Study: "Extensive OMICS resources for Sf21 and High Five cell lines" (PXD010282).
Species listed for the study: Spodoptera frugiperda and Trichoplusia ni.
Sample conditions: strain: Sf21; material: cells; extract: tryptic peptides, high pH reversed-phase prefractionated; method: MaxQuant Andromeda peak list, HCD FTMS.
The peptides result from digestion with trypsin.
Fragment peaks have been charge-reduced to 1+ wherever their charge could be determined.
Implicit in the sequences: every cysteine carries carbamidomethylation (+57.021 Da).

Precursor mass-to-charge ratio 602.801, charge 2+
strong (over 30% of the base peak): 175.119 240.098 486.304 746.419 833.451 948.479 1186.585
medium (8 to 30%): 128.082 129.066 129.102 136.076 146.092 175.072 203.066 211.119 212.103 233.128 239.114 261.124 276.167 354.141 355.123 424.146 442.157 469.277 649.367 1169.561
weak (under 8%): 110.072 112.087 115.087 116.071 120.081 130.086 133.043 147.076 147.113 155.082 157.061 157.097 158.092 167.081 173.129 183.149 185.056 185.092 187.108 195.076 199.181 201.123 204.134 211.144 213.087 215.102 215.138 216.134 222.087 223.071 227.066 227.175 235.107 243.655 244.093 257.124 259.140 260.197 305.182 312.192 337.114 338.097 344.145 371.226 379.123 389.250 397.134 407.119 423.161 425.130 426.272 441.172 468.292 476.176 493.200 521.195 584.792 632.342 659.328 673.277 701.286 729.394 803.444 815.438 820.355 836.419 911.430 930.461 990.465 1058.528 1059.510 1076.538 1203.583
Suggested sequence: QQDSPYPLTR
Probability: 99%
Mods: none
Chemical formula: C52H81N15O18
Bonds covered: 9 of 9
Measured neutral mass: 1203.587 Da
Annotated peaks: y6 at 746.419, y4 at 486.304, y7 at 833.451, b2-17 at 240.098, y8 at 948.479, y1 at 175.119, internal PY-28 at 233.128, b2-18 at 239.114, y4-17 at 469.277, y5 at 649.367, b3-18 at 354.141, internal DS-28 at 175.072, b3-17 at 355.123, imm Y at 136.076, b4-17 at 442.157, internal DS at 203.066, y2 at 276.167, internal PY at 261.124, y2-17 at 259.140, b4-18 at 441.172, b6-18 at 701.286, y8-18 at 930.461, b2 at 257.124, y3 at 389.250, internal PL-28 at 183.149, internal PL at 211.144, internal PLT at 312.192, y7-18 at 815.438, y1-17 at 158.092, internal SP at 185.092, y9-17 at 1059.510, y6-17 at 729.394, y9 at 1076.538, y9-18 at 1058.528, internal SP-28 at 157.097, y5-17 at 632.342, internal SP-18 at 167.081, internal LT at 215.138, imm R-17 at 112.087, internal QD at 244.093, b8-18 at 911.430, internal DS-18 at 185.056, y4-18 at 468.292